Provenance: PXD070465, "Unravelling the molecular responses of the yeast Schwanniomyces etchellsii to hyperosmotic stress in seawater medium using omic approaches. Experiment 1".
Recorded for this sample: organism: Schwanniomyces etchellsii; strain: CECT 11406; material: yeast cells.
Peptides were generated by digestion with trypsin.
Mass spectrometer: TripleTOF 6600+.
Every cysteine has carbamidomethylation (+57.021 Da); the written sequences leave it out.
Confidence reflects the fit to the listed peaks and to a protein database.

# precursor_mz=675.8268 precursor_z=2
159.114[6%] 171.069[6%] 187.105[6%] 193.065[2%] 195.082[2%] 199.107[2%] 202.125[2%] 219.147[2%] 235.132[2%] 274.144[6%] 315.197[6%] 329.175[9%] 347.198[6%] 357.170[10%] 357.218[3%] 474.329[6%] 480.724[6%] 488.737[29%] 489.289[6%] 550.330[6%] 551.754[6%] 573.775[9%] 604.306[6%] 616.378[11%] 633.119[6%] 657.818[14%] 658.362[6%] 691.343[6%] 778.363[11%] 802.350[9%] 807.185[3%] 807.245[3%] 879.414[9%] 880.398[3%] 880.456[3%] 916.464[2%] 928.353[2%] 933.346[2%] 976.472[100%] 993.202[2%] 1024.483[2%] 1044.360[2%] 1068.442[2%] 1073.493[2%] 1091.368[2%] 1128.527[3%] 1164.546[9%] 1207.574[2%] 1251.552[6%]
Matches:
  VSSTPTSSDSLNR, probability 99%
Mods: none
Molecular formula: C53H91N17O24
Calculated monoisotopic mass: 1349.6423 Da
Bonds covered: 7 of 12
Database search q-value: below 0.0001
Precursor neutral mass: 1349.639 Da
Order not shown by the fragments: V1-S2, D9-R13
Fragment matches:
159.114[6%] [a2] 171.069[6%] [?] 187.105[6%] [b2] 193.065[2%] [?] 195.082[2%] [?] 199.107[2%] [internal TP] 202.125[2%] [?] 219.147[2%] [?] 235.132[2%] [?] 274.144[6%] [b3] 315.197[6%] [?] 329.175[9%] [?] 347.198[6%] [?] 357.170[10%] [b4-H2O] 357.218[3%] [?] 474.329[6%] [?] 480.724[6%] [?] 488.737[29%] [y9(2+)] 489.289[6%] [?] 550.330[6%] [?] 551.754[6%] [?] 573.775[9%] [y11-H2O(2+)] 604.306[6%] [y5] 616.378[11%] [?] 633.119[6%] [?] 657.818[14%] [?] 658.362[6%] [?] 691.343[6%] [y6] 778.363[11%] [y7] 802.350[9%] [?] 807.185[3%] [?] 807.245[3%] [?] 879.414[9%] [y8] 880.398[3%] [?] 880.456[3%] [?] 916.464[2%] [?] 928.353[2%] [?] 933.346[2%] [?] 976.472[100%] [y9] 993.202[2%] [?] 1024.483[2%] [?] 1044.360[2%] [?] 1068.442[2%] [?] 1073.493[2%] [?] 1091.368[2%] [?] 1128.527[3%] [?] 1164.546[9%] [y11] 1207.574[2%] [?] 1251.552[6%] [?]